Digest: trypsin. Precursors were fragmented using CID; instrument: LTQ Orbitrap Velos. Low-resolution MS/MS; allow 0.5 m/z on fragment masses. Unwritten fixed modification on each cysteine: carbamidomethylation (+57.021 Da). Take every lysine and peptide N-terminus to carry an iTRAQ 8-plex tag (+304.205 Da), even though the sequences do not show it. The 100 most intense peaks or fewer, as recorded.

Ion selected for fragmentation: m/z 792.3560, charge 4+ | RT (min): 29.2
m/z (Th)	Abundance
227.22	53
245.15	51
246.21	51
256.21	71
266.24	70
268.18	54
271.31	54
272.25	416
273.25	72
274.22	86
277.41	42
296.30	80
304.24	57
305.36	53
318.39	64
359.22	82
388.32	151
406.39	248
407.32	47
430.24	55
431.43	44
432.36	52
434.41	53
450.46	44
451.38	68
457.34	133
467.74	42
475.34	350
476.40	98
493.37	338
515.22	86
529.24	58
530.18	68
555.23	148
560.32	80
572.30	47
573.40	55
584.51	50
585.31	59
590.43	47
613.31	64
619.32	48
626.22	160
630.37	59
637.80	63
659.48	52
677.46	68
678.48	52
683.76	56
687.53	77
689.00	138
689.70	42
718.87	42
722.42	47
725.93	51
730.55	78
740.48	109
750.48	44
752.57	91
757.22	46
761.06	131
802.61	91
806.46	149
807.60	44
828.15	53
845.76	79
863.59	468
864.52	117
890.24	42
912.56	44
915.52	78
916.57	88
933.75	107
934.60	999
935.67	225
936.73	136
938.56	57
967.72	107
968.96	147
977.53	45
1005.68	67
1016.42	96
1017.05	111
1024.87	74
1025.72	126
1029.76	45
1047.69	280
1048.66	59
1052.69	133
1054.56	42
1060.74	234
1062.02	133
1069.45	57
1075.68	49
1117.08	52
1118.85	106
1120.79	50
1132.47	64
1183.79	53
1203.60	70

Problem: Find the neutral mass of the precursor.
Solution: With 1.00728 as the proton mass, (m/z − 1.00728) × 4 = 3165.395 Da.

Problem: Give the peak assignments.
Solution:
| m/z | ion |
|---|---|
| 272.25 | y2 |
| 359.22 | y3 |
| 406.39 | b1 |
| 407.32 | b1 M+1 |
| 457.34 | y4-NH3 |
| 475.34 | b2-H2O |
| 476.40 | b2-H2O M+1 |
| 493.37 | b2 |
| 590.43 | b3 |
| 659.48 | b4-H2O |
| 677.46 | b4 |
| 802.61 | y15++ |
| 806.46 | b5 |
| 807.60 | b5 M+1 |
| 863.59 | b6 |
| 864.52 | b6 M+1 |
| 916.57 | b7-H2O |
| 934.60 | b7 |
| 935.67 | b7 M+1 |
| 1047.69 | b8 |
| 1048.66 | b8 M+1 |
| 1060.74 | y20++ |
| 1117.08 | y21++ |
| 1118.85 | b9 |

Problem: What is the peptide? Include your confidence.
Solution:
1) TSPSEGALANDESTEVM(ox)GDGESAHDSPR - 99%

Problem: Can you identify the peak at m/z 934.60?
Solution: The signal at m/z 934.60 is annotated b7: the first 7 residues (TSPSEGA), charge 1+.

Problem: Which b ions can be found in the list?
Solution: b1, b2, b3, b4, b5, b6, b7, b8 and b9.

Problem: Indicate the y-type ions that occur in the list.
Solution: y2, y3, y15, y20 and y21.

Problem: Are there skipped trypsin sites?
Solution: None present.